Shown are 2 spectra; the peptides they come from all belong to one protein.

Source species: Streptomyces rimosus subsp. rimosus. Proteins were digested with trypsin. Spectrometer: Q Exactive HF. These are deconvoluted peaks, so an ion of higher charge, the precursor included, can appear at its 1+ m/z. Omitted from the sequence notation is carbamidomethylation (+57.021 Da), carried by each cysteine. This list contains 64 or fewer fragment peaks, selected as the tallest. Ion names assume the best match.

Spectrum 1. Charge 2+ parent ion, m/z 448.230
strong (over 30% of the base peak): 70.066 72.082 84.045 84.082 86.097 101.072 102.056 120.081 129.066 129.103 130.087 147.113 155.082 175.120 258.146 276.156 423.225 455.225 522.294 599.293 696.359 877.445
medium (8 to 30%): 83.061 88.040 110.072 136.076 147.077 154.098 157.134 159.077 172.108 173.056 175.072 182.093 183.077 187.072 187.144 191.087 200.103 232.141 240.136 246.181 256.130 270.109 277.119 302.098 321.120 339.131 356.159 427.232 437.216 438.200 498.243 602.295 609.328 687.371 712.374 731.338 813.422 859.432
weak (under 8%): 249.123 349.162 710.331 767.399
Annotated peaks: 147.113: y1; 276.156: y2; 423.225: y3; 522.294: y4; 609.328: y5; 696.359: y6; 767.399: y7; 200.103: b2; 129.103: y1-H2O; 130.087: y1-NH3; 258.146: y2-H2O; 182.093: b2-H2O; 183.077: b2-NH3; 270.109: b3-NH3; 356.159: b4-H2O; 455.225: b5-H2O; 602.295: b6-H2O; 731.338: b7-H2O; 101.072: a1; 172.108: a2; 147.077: int. SS-CO; 159.077: int. AS; 175.072: int. SS; 249.123: int. FE-CO; 277.119: int. FE; 72.082: Imm-V; 84.045: Imm-E-H2O; 84.082: Imm-K-NH3; 102.056: Imm-E; 120.081: Imm-F
Proposed peptide: QASSVFEK
Estimated confidence: secure

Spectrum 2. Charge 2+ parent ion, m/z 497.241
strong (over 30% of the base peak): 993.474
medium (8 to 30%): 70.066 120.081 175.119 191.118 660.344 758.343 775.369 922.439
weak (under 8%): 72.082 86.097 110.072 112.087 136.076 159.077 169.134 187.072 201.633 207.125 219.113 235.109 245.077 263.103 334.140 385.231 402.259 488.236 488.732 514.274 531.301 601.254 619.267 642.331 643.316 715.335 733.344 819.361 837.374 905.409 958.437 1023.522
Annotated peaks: 175.119: y1; 402.259: y3; 531.301: y4; 660.344: y5; 775.369: y6; 922.439: y7; 219.113: b2; 334.140: b3; 819.361: b7; 385.231: y3-NH3; 514.274: y4-NH3; 642.331: y5-H2O; 643.316: y5-NH3; 758.343: y6-NH3; 905.409: y7-NH3; 191.118: a2; 488.236: parent-H2O++; 488.732: parent-NH3++; 993.474: parent; 235.109: int. FD-CO; 245.077: int. DE; 263.103: int. FD; 112.087: Imm-R-NH3; 120.081: Imm-F
Proposed peptide: AFDEEARR
Estimated confidence: secure

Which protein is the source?
Chaperonin GroEL (groL1, A0ABY3Z162).

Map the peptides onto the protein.
AFDEEARR (6-13), QASSVFEK (419-426).

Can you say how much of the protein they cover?
3% (16 of 541 residues).